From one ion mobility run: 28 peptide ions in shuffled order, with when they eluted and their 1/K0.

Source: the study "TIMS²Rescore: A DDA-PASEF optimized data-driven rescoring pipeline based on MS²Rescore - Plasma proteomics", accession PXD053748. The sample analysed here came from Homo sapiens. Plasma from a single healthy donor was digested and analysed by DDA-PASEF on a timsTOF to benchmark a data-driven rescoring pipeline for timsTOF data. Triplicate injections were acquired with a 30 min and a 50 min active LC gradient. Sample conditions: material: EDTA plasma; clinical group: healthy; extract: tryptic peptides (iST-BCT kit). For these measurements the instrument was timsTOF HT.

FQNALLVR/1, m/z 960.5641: 22.2 min, 1/K0 1.275
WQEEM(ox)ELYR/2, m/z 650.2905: 19.3 min, 1/K0 0.941
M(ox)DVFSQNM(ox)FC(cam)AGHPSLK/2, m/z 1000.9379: 22.6 min, 1/K0 1.156
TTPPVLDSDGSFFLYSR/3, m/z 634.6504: 31.5 min, 1/K0 0.934
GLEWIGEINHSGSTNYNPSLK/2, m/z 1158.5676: 27.1 min, 1/K0 1.257
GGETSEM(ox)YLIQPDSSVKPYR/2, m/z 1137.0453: 22.1 min, 1/K0 1.233
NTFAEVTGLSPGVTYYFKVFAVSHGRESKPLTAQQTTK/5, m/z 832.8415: 31.0 min, 1/K0 1.055
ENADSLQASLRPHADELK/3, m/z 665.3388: 19.5 min, 1/K0 0.950
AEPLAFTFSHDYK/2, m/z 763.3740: 25.7 min, 1/K0 1.073
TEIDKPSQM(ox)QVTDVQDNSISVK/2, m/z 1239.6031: 19.2 min, 1/K0 1.254
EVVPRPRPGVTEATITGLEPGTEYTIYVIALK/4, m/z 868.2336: 31.6 min, 1/K0 1.089
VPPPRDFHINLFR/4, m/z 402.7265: 25.9 min, 1/K0 0.758
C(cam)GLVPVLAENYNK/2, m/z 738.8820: 27.2 min, 1/K0 0.993
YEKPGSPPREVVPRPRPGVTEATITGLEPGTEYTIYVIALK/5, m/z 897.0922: 30.5 min, 1/K0 1.005
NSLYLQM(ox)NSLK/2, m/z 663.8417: 20.6 min, 1/K0 0.970
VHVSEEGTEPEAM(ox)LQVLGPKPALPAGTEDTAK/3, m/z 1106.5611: 25.2 min, 1/K0 1.165
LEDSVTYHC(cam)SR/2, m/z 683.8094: 12.6 min, 1/K0 0.989
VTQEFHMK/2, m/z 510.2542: 13.2 min, 1/K0 0.843
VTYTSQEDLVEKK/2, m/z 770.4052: 15.6 min, 1/K0 1.032
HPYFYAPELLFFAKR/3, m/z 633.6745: 31.6 min, 1/K0 0.970
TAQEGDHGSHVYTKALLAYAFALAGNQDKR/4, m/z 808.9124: 29.7 min, 1/K0 1.053
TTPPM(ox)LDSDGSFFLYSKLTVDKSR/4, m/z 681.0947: 29.2 min, 1/K0 0.931
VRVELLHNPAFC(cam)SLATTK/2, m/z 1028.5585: 25.8 min, 1/K0 1.186
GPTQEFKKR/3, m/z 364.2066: 7.9 min, 1/K0 0.665
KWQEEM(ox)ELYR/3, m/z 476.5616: 17.0 min, 1/K0 0.760
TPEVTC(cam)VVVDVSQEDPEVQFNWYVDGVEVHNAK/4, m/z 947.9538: 31.8 min, 1/K0 1.089
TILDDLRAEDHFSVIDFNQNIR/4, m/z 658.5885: 31.7 min, 1/K0 0.919
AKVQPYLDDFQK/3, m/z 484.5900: 20.4 min, 1/K0 0.738